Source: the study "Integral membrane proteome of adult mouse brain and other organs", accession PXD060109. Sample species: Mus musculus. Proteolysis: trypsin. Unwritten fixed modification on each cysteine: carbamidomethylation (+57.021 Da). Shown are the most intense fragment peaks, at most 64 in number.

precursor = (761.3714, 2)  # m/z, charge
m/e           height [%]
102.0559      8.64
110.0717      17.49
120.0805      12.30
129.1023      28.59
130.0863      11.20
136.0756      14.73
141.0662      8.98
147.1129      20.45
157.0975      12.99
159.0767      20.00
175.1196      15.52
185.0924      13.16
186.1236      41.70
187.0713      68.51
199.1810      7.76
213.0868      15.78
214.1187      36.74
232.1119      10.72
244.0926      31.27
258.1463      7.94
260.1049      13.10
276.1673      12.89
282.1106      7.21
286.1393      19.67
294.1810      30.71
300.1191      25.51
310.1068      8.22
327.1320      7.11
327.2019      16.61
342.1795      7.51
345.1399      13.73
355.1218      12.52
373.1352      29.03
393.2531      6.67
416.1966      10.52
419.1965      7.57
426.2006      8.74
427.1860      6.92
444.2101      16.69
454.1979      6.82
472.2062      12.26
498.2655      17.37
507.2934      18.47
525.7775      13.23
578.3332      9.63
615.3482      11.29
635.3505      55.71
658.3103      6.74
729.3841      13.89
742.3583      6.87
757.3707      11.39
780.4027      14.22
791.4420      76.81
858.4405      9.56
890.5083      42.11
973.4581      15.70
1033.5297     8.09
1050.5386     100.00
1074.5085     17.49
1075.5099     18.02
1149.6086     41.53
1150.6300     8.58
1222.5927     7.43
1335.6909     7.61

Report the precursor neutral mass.
M = (m/z − 1.00728) × 2 = 1520.728 Da.

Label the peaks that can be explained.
{"102.0559": "immonium E", "120.0805": "immonium F", "129.1023": "y1-H2O", "130.0863": "y1-NH3", "147.1129": "y1", "159.0767": "a2", "186.1236": "int(K(+27.99)G-CO)", "187.0713": "b2", "214.1187": "int(K(+27.99)G)", "232.1119": "int(VC-CO)", "244.0926": "b3", "260.1049": "int(VC)", "286.1393": "int(GEV)", "294.1810": "y2", "342.1795": "int(GANV)", "345.1399": "a4", "355.1218": "b4-H2O", "373.1352": "b4", "393.2531": "y3", "416.1966": "int(CVK(+27.99))", "444.2101": "a5", "454.1979": "b5-H2O", "472.2062": "b5", "507.2934": "y4", "525.7775": "y9 2+", "578.3332": "y5", "635.3505": "y6", "791.4420": "y7", "890.5083": "y8", "1050.5386": "y9", "1149.6086": "y10"}

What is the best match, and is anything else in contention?
GEGEVCVK(+27.99)GANVFK (90%)

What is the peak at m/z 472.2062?
Peak m/z 472.2062 -> b5: the first 5 residues (GEGEV), charge 1+.

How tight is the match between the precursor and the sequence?
The theoretical m/z is 761.3719, which gives an error of -0.7 ppm.

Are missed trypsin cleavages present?
No site was missed.

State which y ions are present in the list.
y1, y2, y3, y4, y5, y6, y7, y8, y9 and y10.